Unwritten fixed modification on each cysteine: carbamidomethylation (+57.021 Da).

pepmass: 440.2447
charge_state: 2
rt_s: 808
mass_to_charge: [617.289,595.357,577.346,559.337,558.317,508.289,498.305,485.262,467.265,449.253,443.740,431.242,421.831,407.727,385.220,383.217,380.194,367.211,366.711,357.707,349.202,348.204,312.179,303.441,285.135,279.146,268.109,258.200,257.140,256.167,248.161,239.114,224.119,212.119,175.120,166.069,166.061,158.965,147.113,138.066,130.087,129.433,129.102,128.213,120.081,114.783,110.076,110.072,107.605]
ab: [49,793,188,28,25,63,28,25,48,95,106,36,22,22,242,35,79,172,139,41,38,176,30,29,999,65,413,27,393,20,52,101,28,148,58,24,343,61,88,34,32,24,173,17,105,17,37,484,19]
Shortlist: {"FHPIHTK": 0.99}
Formula: C42H62N12O9
Calculated mass: 878.4763 Da
Bonds covered: 6 of 6
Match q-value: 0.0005
Precursor neutral mass: 878.475 Da
Labelled peaks: 110.072 -> imm. H; 120.081 -> imm. F; 129.102 -> y1-H2O; 130.087 -> y1-NH3; 147.113 -> y1; 239.114 -> HT internal; 248.161 -> y2; 257.140 -> a2; 285.135 -> b2; 348.204 -> HPI internal; 357.707 -> y6-H2O++; 366.711 -> y6++; 367.211 -> y3-H2O; 385.220 -> y3; 431.242 -> precursor-H2O++; 449.253 -> PIHT internal; 485.262 -> HPIH internal; 498.305 -> y4; 577.346 -> y5-H2O; 595.357 -> y5

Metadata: Protease for the digest: trypsin. Acquisition instrument: Q Exactive HF-X.